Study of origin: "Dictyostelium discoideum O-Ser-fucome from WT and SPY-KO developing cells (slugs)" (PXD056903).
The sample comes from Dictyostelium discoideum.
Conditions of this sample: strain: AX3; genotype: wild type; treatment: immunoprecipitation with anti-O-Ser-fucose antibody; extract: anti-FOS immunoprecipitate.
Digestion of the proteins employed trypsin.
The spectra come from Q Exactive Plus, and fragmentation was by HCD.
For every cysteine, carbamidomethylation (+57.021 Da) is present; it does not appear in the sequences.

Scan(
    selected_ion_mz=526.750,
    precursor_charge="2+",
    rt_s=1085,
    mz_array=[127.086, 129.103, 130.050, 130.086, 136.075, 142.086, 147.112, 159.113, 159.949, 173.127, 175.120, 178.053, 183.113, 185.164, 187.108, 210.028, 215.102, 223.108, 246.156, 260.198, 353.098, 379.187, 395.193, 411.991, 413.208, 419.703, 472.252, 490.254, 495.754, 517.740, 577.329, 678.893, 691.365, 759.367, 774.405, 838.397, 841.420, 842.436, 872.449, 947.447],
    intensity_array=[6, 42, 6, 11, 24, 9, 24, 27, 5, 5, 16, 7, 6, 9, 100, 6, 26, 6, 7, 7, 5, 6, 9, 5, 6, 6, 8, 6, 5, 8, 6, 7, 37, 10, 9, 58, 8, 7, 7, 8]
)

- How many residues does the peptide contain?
  A total of 9 residues.

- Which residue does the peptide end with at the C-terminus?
  The residue is lysine (K).

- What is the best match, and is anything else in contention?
  - DVM[Oxidation]NDTTLK (98%)

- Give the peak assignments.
  129.10 y1-H2O, 130.09 y1-NH3, 147.11 y1, 187.11 a2, 215.10 b2, 260.20 y2, 419.70 y7²⁺, 517.74 precursor-H2O²⁺, 577.33 y5, 691.37 y6, 774.41 y7-CH4SO, 838.40 y7

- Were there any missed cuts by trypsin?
  There are none.